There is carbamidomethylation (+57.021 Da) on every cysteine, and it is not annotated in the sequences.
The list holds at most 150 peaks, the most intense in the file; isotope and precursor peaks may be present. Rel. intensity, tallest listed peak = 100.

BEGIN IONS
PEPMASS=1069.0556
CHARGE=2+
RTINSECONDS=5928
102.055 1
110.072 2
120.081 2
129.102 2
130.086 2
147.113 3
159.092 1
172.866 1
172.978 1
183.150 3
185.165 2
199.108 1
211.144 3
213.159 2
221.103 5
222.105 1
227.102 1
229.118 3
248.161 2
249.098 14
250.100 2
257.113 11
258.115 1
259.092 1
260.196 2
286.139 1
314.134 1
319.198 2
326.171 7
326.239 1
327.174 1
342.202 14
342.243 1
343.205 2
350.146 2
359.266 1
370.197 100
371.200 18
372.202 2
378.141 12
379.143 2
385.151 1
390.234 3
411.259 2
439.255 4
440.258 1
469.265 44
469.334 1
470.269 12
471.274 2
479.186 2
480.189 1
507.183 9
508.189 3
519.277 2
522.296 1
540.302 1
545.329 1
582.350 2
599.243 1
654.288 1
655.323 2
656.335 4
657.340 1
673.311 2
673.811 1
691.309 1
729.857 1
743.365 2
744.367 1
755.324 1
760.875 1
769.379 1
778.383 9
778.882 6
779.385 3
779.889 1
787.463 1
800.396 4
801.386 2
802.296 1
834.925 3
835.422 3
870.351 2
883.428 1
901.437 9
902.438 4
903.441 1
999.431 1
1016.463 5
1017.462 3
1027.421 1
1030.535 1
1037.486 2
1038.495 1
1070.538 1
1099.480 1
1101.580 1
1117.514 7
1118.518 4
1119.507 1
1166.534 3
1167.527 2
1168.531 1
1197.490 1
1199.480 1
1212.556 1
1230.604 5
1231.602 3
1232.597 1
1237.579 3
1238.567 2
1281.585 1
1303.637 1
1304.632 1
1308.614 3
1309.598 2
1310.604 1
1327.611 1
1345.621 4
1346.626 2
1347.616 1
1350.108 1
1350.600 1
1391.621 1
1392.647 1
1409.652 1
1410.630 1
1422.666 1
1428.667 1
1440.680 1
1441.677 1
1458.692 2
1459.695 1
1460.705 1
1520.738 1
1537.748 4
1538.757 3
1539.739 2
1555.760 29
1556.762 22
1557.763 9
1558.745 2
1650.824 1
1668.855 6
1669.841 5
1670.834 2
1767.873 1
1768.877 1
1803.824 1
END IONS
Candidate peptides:
* (fo)-DILVLPLDLTDTGSHEAATK: probable
Mods: formylation on the N-terminus
Error: +0.8 ppm
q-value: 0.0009
Species: Homo sapiens
Peak assignments:
mz,ion
102.06,imm. E
110.07,imm. H
129.10,y1-H2O
130.09,y1-NH3
147.11,y1
183.15,int. LP-CO
185.17,int. LV-CO
211.14,int. LP
213.16,int. LV
229.12,a2
248.16,y2
257.11,b2
258.12,b2 iso1
319.20,y3
326.17,int. PLD
327.17,int. PLD iso1
342.20,a3
343.21,a3 iso1
370.20,b3
371.20,b3 iso1
372.20,b3 iso2
390.23,y4
439.26,int. LPLD
440.26,int. LPLD iso1
469.27,b4
470.27,b4 iso1
471.27,b4 iso2
519.28,y5
540.30,int. PLDLT
582.35,b5
656.34,y6
657.34,y6 iso1
673.31,y13 2+
673.81,y13 2+ iso1
729.86,y14 2+
743.37,y7
744.37,y7 iso1
769.38,y15-H2O 2+
778.38,y15 2+
778.88,y15 2+ iso1
779.39,y15 2+ iso2
779.89,y15 2+ iso3
800.40,y8
834.93,y16 2+
835.42,y16 2+ iso1
883.43,y9-H2O
901.44,y9
902.44,y9 iso1
903.44,y9 iso2
999.43,y10-NH3
1016.46,y10
1017.46,y10 iso1
1117.51,y11
1118.52,y11 iso1
1230.60,y12
1231.60,y12 iso1
1232.60,y12 iso2
1327.61,y13-H2O
1345.62,y13
1346.63,y13 iso1
1537.75,y15-H2O
1538.76,y15-H2O iso1
1555.76,y15
1556.76,y15 iso1
1557.76,y15 iso2
1650.82,y16-H2O
1668.86,y16

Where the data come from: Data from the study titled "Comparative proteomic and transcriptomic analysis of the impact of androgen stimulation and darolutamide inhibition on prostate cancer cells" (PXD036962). Sample origin: Homo sapiens. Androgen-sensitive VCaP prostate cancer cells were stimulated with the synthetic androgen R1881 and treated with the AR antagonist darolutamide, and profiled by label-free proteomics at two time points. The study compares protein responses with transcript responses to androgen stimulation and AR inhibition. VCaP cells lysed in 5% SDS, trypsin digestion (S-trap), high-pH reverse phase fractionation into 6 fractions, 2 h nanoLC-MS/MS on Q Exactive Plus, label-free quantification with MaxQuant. Enzyme used for proteolysis: trypsin. The spectra come from Q Exactive Plus, and fragmentation was by HCD.